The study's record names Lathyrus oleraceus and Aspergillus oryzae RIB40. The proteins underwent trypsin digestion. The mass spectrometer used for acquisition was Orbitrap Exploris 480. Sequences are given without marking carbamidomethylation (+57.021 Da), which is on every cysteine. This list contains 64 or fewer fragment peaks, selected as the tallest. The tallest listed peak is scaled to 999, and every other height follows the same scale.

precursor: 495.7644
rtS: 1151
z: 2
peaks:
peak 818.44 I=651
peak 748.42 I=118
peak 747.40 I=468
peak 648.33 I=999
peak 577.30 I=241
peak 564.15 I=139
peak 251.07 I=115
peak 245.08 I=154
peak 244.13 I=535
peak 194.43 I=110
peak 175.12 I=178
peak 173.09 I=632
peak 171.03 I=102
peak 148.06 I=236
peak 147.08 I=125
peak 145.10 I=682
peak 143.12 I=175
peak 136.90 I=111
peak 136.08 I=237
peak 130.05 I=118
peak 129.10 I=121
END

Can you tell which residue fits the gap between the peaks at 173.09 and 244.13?
Difference 71.04, in line with alanine (A) (residue mass 71.04).

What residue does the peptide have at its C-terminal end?
Arginine, written R.

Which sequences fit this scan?
TAAVASESVR
Confidence in the match: almost certain, 99%

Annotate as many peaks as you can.
175.12 = y(1) | 577.30 = y(5) | 648.33 = y(6) | 747.40 = y(7) | 818.44 = y(8) | 173.09 = b(2) | 244.13 = b(3) | 145.10 = a(2)

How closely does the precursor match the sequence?
Computed m/z 495.7644, giving +0.1 ppm error.

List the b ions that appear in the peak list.
b2 and b3.

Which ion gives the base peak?
That's y(6) at m/z 648.33, in other words the last 6 residues (ASESVR), charge 1+.

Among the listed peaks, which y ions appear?
y1, y5, y6, y7 and y8.